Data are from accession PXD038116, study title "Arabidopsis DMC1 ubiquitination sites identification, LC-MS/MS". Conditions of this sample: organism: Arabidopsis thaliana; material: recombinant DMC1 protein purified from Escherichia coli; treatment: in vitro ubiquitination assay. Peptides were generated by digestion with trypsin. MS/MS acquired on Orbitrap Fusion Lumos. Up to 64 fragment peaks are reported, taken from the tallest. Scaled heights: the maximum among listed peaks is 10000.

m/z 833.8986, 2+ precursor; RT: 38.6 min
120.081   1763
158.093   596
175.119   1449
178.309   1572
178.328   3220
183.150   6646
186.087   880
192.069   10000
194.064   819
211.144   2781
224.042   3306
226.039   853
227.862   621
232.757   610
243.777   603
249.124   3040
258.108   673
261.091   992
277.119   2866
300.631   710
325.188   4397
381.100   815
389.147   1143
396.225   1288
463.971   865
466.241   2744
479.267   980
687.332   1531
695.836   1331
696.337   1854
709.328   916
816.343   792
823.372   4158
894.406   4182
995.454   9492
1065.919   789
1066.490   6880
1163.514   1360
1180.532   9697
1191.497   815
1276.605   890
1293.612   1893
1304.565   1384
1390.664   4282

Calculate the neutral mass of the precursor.
The neutral mass is 1665.783 Da, from (m/z − 1.00728) × 2.

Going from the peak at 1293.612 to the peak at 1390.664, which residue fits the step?
The interval measures 97.052 and matches proline (P), residue mass 97.053.

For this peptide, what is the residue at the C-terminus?
Arginine, symbol R.

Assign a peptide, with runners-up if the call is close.
  FEPLNATANQDYQR [secure]

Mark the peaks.
* 120.081 = F immonium
* 158.093 = y1-NH3
* 175.119 = y1
* 183.150 = internal PL-CO
* 186.087 = internal NA
* 211.144 = internal PL
* 249.124 = a2
* 277.119 = b2
* 325.188 = internal PLN
* 396.225 = internal PLNA
* 466.241 = y3
* 687.332 = y12-NH3 2+
* 695.836 = y12 2+
* 696.337 = y12 2+ isotope
* 709.328 = y5
* 823.372 = y6
* 894.406 = y7
* 995.454 = y8
* 1066.490 = y9
* 1163.514 = y10-NH3
* 1180.532 = y10
* 1276.605 = y11-NH3
* 1293.612 = y11
* 1390.664 = y12